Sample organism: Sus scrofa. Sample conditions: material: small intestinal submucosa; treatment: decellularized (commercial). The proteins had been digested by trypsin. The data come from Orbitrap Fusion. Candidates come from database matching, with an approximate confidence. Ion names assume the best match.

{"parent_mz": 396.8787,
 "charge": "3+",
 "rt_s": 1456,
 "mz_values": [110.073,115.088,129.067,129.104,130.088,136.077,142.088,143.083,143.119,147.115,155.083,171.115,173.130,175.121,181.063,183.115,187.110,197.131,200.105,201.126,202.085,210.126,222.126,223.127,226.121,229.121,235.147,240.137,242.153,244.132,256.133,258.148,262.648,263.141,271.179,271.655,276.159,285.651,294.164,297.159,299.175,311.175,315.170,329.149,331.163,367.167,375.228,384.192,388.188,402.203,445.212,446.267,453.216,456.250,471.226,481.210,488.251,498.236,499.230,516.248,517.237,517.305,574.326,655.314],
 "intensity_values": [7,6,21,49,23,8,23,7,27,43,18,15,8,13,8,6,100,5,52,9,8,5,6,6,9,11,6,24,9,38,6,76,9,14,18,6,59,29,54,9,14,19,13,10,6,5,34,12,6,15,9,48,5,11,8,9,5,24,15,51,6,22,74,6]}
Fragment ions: y1+ +K = 147.12, y2+ +E = 276.16, y3+ +V = 375.23, y4+ +A = 446.27, y5+ +A = 517.31, y6+ +G = 574.33, b2+ +AG = 129.07, b3+ +K[Carboxymethyl] = 315.17, b4+ +S = 402.20, b5+ +N = 516.25, y1-H2O+ = 129.10, y1-NH3+ = 130.09, y2-H2O+ = 258.15, b3-H2O+ = 297.16, b4-H2O+ = 384.19, b5-H2O+ = 498.24, b7-NH3+ = 655.31, a5+ = 488.25, internal AA-CO = 115.09, internal AA = 143.08, internal AV-CO = 143.12, internal AV = 171.12, internal GAA = 200.11, internal VE-CO = 201.13, internal SN = 202.09, internal VE = 229.12, internal AAV = 242.15, internal GK[Carboxymethyl] = 244.13, internal VGAA = 299.18, internal GK[Carboxymethyl]S = 331.16, internal K[Carboxymethyl]SN = 388.19, internal GK[Carboxymethyl]SN = 445.21
Proposed sequence: AGK[Carboxymethyl]SNVGAAVEK, moderate, 75%
Precursor neutral mass: 1187.614 Da